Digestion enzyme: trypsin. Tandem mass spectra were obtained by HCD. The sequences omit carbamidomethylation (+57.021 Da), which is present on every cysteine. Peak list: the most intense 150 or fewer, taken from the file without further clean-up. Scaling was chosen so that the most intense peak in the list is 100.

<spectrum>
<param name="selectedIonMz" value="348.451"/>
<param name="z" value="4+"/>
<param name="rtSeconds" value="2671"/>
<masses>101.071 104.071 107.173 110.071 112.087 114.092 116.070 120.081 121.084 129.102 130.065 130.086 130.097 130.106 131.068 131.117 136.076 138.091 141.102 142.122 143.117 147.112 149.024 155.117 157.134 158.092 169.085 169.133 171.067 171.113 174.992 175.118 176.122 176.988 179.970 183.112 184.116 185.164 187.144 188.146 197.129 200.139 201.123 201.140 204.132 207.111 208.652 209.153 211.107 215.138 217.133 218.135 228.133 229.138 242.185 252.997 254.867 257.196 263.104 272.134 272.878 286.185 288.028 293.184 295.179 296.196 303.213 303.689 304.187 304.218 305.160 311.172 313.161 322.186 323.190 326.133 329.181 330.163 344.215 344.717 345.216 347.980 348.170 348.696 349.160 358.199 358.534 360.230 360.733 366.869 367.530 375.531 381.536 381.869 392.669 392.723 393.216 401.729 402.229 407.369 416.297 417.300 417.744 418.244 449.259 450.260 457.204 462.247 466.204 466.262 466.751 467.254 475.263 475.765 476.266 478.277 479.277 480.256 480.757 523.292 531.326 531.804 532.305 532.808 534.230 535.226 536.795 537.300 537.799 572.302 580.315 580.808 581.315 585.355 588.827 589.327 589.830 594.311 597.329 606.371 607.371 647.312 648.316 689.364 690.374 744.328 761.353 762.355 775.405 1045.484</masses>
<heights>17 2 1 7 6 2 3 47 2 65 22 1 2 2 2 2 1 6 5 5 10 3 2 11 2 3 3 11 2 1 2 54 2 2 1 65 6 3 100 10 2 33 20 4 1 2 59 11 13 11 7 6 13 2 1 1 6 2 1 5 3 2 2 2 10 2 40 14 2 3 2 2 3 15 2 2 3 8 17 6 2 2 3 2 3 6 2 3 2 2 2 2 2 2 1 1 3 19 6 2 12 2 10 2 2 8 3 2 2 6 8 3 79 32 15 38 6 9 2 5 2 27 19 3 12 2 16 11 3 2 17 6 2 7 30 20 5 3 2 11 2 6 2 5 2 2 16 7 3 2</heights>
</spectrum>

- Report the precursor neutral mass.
  A neutral mass of 1389.775 Da follows from (m/z − 1.00728) × 4.

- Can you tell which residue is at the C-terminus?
  Arginine, R.

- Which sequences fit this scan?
  TLNIFDRDLKR, very strong

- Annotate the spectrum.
  immonium R-NH3 = 112.087, immonium F = 120.081, immonium F isotope = 121.084, y1-NH3 = 158.092, y1 = 175.118, y1 isotope = 176.122, a2 = 187.144, a2 isotope = 188.146, b2-H2O = 197.129, y3-NH3++ = 200.139, y3++ = 208.652, y3++ isotope = 209.153, b2 = 215.138, int. LN = 228.133, int. LN isotope = 229.138, int. LK = 242.185, int. FD = 263.104, int. DR = 272.134, y2-NH3 = 286.185, y2 = 303.213, y2 isotope = 304.218, b3-H2O = 311.172, y10++++ = 323.190, b3 = 329.181, y5++ = 344.215, y5++ isotope = 344.717, y5++ 2nd isotope = 345.216, y6-H2O++ = 392.723, y6-NH3++ = 393.216, y6++ = 401.729, y6++ isotope = 402.229, y3 = 416.297, y3 isotope = 417.300, y7-H2O++ = 466.262, y7-NH3++ = 466.751, y7-NH3++ isotope = 467.254, y7++ = 475.263, y7++ isotope = 475.765, y7++ 2nd isotope = 476.266, y8-NH3++ = 523.292, y4 = 531.326, y8++ = 531.804, y8++ isotope = 532.305, y8++ 2nd isotope = 532.808, int. FDRD = 534.230, b5-NH3 = 572.302, y9-NH3++ = 580.315, y9++ = 588.827, y9++ isotope = 589.327, y9++ 2nd isotope = 589.830